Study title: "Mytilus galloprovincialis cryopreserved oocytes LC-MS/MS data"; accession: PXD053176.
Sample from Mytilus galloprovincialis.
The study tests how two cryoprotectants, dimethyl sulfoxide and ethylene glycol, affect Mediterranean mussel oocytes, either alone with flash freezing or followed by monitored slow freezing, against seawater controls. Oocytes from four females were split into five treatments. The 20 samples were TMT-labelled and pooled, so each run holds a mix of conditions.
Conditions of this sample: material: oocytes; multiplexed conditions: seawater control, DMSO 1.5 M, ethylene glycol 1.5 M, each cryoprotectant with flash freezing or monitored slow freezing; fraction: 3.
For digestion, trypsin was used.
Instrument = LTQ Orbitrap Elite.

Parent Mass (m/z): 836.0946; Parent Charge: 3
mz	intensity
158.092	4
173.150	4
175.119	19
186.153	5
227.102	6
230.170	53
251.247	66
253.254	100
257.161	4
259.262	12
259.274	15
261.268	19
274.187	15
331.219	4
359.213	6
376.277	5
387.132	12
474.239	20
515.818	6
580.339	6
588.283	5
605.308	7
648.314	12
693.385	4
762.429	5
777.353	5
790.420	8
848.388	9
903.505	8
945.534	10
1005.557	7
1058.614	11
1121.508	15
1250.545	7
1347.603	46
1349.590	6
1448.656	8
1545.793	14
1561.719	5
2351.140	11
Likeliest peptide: [TMT6plex]-EDNK[TMT6plex]LTPEC[Carbamidomethyl]LAEMNEVR, 99%
Modifications: a TMT 6/10/11-plex tag on the N-terminus, a TMT 6/10/11-plex tag on K4 and carbamidomethylation on C9
Calculated monoisotopic mass: 2505.2609 Da
Matched intensity: 50%
Bonds covered: 14 of 16
Protein's organism: Mytilus galloprovincialis
Labelled peaks:
mz,ion
158.092,y1-NH3
175.119,y1
230.170,tag ion
257.161,y2-NH3
274.187,y2
331.219,a1
359.213,b1
387.132,int(PEC[Carbamidomethyl])
474.239,b2
580.339,b6^2
588.283,b3
648.314,y5
693.385,b8^2
777.353,y6
848.388,y7
945.534,b4
1058.614,b5
1121.508,y9
1250.545,y10
1347.603,y11
1448.656,y12
1545.793,b9
1561.719,y13